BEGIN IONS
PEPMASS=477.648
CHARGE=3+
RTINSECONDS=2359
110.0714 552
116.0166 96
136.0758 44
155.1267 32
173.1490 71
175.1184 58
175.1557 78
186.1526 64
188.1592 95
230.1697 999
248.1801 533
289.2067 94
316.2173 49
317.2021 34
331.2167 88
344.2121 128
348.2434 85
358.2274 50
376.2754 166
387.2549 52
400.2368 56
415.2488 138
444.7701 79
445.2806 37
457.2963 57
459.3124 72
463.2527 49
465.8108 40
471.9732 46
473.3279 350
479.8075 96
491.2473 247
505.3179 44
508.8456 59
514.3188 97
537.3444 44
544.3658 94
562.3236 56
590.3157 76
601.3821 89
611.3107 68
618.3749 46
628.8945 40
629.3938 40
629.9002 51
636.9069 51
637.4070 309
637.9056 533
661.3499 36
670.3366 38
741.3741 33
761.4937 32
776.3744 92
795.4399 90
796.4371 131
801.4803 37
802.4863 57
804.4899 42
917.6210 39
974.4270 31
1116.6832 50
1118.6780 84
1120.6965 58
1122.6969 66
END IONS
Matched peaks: y1 = 376.2754, y2 = 473.3279, y4 = 917.6210, y4^2 = 459.3124, y5^2 = 508.8456, y6^2 = 544.3658, b1 = 344.2121, b2 = 415.2488, b3 = 514.3188, b5^2 = 479.8075, a1 = 316.2173, a2 = 387.2549, precursor-NH3^3 = 471.9732, cleaved tag = 230.1697
Potential peptides: {"(tmt)-NAVSK(tmt)PK(tmt)": "98%"}
Modified residues: a TMT 6/10/11-plex tag on the N-terminus, a TMT 6/10/11-plex tag on K5 and a TMT 6/10/11-plex tag on K7
Molecular formula: C56[13C]12H118N13[15N]3O16
Monoisotopic mass: 1429.9225 Da
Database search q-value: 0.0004
Precursor neutral mass: 1429.922 Da

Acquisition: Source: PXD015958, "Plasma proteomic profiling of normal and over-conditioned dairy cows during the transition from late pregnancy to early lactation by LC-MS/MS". This sample is of Bos taurus origin. Digest: trypsin. Measured on Q Exactive Plus.